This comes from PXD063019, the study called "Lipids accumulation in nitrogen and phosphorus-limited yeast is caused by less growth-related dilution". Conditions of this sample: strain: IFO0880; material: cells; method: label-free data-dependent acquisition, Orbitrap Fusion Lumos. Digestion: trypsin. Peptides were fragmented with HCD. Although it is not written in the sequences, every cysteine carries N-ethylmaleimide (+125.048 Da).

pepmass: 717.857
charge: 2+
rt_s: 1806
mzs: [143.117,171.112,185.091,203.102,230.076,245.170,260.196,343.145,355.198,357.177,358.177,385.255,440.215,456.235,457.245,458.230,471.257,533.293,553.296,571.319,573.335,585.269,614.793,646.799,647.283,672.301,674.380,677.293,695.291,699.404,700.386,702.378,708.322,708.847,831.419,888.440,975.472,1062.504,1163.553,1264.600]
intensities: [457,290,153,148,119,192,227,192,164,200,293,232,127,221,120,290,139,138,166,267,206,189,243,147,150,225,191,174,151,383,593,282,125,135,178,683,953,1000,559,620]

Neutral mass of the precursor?
The expression (m/z − 1.00728) × 2 evaluates to 1433.699 Da.

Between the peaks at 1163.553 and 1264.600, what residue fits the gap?
They sit 101.047 apart, and that matches threonine (T) (residue mass 101.048).

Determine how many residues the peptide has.
14 residues in total.

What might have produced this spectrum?
AVTTSSGEESTPLR
Reliability: near certain
Other possibilities: -

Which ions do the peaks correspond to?
143.117 [a2]; 171.112 [b2]; 185.091 [int. TT-H2O]; 203.102 [int. TT]; 355.198 [b4-H2O]; 385.255 [y3]; 573.335 [y5]; 702.378 [y6]; 708.847 [parent-H2O++]; 831.419 [y7]; 888.440 [y8]; 975.472 [y9]; 1062.504 [y10]; 1163.553 [y11]; 1264.600 [y12]

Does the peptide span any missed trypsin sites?
Missed sites: 0.

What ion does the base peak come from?
It is y10 at m/z 1062.504: the last 10 residues (SSGEESTPLR), charge 1+.

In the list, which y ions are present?
y3, y5, y6, y7, y8, y9, y10, y11 and y12.